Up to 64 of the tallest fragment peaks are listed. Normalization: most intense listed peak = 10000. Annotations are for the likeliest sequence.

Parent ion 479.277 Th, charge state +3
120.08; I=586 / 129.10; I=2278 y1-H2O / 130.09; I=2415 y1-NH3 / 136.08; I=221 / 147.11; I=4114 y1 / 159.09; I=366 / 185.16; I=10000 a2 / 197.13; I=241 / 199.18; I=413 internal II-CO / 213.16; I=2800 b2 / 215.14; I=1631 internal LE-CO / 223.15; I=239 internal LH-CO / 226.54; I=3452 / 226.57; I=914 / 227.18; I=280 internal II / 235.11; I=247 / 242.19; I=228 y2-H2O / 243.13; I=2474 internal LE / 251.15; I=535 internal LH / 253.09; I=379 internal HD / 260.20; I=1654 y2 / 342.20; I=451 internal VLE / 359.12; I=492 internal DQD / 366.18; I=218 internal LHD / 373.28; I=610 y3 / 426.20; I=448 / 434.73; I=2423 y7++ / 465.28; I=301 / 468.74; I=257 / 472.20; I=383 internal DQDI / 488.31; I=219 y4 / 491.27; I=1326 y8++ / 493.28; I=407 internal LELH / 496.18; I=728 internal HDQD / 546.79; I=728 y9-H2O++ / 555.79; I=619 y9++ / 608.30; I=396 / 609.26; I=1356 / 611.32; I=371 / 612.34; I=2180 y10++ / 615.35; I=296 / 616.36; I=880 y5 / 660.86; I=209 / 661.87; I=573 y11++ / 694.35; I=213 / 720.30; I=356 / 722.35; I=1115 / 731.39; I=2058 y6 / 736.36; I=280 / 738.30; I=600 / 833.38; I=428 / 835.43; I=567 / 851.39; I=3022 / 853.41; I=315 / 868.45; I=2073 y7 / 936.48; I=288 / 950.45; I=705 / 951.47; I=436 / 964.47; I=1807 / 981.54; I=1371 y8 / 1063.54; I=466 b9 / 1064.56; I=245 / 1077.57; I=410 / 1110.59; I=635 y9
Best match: LVLELHDQDIIK - 0.99
PTMs: none
Elemental formula: C65H110N16O20
Protein match: SLH domain-containing protein (CBS1_07150, A0AAE5XC89)
Location: 122-133
Neutral mass: 1434.809 Da

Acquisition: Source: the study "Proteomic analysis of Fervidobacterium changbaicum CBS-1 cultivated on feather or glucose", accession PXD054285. Sample source (organism): Fervidobacterium changbaicum. Recorded for this sample: strain: CBS-1; genome: CP026721. Protease for the digest: trypsin. Acquired on Orbitrap Exploris 480.